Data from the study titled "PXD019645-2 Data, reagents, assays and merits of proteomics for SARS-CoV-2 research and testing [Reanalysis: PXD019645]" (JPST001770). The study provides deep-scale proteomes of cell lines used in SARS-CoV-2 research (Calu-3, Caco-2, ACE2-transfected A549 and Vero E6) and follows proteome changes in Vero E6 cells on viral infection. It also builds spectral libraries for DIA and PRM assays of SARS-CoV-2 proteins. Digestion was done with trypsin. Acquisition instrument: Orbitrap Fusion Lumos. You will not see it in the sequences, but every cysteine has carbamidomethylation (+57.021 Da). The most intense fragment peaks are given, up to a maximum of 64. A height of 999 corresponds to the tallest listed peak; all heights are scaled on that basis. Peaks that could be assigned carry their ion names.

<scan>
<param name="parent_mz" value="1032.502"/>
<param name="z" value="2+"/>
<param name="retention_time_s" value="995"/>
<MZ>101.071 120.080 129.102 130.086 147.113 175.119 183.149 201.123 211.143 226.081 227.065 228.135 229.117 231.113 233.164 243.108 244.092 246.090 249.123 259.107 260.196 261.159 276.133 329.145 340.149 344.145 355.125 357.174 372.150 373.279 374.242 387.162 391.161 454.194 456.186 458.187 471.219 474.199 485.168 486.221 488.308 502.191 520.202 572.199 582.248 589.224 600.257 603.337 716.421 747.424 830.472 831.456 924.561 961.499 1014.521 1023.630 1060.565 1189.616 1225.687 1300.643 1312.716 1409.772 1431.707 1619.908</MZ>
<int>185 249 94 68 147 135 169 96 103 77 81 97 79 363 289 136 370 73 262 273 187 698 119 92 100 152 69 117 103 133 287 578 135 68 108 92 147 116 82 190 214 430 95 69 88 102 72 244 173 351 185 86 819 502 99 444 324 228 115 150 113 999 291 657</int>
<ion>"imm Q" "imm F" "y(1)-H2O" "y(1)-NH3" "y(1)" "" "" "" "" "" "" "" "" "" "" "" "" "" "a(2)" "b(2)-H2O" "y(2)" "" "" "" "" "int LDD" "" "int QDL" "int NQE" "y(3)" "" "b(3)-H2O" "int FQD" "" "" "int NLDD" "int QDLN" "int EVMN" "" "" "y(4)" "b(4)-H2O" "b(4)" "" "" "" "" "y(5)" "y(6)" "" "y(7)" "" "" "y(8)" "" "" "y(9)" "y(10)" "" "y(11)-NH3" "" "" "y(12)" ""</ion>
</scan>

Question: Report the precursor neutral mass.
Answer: Subtract 1.00728 from the m/z and multiply the result by 2: 2062.989 Da.

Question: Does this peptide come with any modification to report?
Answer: No reportable modification.

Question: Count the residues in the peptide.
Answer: 17 residues in total.

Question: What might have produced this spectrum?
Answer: EFQDLNQEVMNLDDILK (99%)
Probably mixed in: LFLAPLPSSDVPLGQQLLR, charge 2, m/z 1032.59; its peaks: y(1) 175.12, b(2) 261.16, b(3) 374.24, y(8) 924.56, y(9) 1023.63, y(11) 1225.69, y(12) 1312.72, y(13) 1409.77, y(15) 1619.91